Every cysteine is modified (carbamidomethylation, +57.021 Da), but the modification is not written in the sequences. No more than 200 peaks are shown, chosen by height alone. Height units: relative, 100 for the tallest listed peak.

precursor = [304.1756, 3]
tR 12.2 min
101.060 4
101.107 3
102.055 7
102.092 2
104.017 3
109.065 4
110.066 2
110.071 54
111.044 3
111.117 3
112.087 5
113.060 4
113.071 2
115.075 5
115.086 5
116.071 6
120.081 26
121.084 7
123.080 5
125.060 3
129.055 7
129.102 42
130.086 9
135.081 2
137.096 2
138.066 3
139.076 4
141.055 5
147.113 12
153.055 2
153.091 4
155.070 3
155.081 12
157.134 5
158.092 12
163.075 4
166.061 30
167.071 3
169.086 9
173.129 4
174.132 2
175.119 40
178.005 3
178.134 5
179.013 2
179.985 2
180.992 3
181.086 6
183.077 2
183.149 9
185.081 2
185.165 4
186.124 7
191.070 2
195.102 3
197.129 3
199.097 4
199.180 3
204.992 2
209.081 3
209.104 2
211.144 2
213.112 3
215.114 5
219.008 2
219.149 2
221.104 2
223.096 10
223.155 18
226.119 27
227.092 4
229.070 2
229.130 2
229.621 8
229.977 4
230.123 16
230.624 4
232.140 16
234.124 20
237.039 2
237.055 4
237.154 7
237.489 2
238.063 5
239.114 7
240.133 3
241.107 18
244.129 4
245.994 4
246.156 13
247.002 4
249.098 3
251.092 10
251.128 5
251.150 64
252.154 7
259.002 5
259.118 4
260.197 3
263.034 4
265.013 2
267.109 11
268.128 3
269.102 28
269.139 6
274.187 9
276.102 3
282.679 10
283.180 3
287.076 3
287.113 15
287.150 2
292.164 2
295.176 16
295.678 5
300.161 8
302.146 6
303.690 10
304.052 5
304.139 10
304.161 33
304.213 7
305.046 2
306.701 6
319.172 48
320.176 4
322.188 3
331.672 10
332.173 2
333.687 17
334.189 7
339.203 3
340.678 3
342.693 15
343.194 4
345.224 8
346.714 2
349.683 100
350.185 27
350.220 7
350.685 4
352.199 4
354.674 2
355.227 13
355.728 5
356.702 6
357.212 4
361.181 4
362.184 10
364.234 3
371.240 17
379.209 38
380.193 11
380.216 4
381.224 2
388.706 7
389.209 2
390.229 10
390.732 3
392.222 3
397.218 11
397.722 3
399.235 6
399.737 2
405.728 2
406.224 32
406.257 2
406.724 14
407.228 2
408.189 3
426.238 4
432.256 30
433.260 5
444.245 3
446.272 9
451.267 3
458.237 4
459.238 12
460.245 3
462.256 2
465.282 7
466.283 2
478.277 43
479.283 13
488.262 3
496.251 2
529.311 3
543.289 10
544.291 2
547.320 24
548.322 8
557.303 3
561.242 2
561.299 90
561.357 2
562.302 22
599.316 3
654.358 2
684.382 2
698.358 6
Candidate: VLHEISGR - 99%
Modified residues: none
Molecular formula: C39H67N13O12
Backbone bonds with an ion: 7 of 7
Protein: Bifunctional protein GlmU (glmU, A0ABY3H0Q0)
Residues: 27-34
Neutral mass: 909.505 Da
Peak identities:
mz,ion
349.683,y6^2
561.299,y5
110.071,imm(H)
319.172,y3
175.119,y1
406.224,y7^2
432.256,y4
350.185,y6^2 iso1
562.302,y5 iso1
232.140,y2
406.724,y7^2 iso1
158.092,y1-17
380.193,LHE internal
397.218,y7-18^2
543.289,y5-18
362.184,LHE-18 internal
350.220,b3
102.055,imm(E)
302.146,y3-17
698.358,y6
112.087,imm(R-17)
433.260,y4 iso1
215.114,y2-17
185.165,a2
320.176,y3 iso1
350.685,y6^2 iso2
397.722,y7-18^2 iso1
240.133,b4^2
340.678,y6-18^2
407.228,y7^2 iso2
544.291,y5-18 iso1

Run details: Proteolysis was carried out with trypsin. Instrument: Orbitrap Exploris 480, HCD.